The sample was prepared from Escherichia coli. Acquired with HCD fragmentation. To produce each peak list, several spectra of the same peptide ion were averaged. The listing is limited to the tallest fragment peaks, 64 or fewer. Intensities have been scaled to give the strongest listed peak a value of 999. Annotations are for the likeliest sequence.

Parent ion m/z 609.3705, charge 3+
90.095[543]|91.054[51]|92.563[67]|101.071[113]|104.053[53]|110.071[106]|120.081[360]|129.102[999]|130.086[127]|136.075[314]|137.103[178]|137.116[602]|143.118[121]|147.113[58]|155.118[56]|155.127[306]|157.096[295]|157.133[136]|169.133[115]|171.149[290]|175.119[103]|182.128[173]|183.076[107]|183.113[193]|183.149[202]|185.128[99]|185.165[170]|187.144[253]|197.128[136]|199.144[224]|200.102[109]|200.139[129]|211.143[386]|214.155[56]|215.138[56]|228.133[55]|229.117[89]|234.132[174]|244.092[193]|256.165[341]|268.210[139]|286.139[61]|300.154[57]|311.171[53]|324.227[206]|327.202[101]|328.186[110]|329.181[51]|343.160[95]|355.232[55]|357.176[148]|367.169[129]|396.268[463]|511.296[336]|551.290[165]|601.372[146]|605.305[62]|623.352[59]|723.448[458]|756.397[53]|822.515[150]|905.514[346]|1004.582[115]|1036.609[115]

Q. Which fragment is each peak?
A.
a_2: 129.102
y_1-H2O: 137.116
y_1: 155.127
b_2: 157.096
DAG internal: 244.092
b_3: 256.165
y_2: 268.210
VDA internal: 286.139
AID internal: 300.154
LVD internal: 328.186
VDAG internal: 343.160
b_4: 355.232
DAGL internal: 357.176
DK(+8)D internal: 367.169
y_4: 396.268
y_5: 511.296
y_7: 723.448
y_8: 822.515
b_9: 905.514
b_10: 1004.582
y_10: 1036.609

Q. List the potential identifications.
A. GVVVAIDK(+8)DVVLVDAGLK(+8)
Assignment confidence: near certain
Next best: none

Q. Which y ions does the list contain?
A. y1, y2, y4, y5, y7, y8 and y10.